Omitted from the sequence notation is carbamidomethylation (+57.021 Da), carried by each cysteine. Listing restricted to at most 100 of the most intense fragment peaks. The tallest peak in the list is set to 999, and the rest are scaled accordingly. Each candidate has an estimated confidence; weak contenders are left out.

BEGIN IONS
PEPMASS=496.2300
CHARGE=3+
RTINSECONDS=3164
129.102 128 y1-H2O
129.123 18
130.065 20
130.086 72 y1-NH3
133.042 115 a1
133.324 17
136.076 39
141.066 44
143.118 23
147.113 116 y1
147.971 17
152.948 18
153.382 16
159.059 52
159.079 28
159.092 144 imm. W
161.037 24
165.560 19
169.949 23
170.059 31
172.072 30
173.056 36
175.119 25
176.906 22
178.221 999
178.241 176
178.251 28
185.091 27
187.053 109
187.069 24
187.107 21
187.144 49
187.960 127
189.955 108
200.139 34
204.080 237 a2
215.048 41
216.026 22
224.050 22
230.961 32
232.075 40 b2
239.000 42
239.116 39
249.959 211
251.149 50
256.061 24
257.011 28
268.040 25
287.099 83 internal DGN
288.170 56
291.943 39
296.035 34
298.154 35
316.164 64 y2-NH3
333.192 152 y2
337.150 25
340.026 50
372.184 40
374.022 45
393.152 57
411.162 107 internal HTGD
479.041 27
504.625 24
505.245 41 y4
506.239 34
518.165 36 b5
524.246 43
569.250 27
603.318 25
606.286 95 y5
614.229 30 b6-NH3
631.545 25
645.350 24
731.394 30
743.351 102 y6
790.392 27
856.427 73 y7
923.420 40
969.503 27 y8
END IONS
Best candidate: CADGNILHTGDWK 0.99
PTMs: only the fixed ones; Formula: C63H95N19O21S; Calculated monoisotopic mass: 1485.6671 Da; Precursor error: +0.7 ppm; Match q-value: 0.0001; Neutral mass: 1485.668 Da

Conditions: The sample material stems from Arabidopsis thaliana. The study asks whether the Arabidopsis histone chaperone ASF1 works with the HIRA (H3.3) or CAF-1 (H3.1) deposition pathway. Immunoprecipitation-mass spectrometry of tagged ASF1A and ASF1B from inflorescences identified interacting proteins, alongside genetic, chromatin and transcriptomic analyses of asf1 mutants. Sample conditions: strain: Col-0; method: IP-MS, 140 min gradient, Orbitrap. The peptides result from digestion with trypsin. Precursor fragmentation: HCD.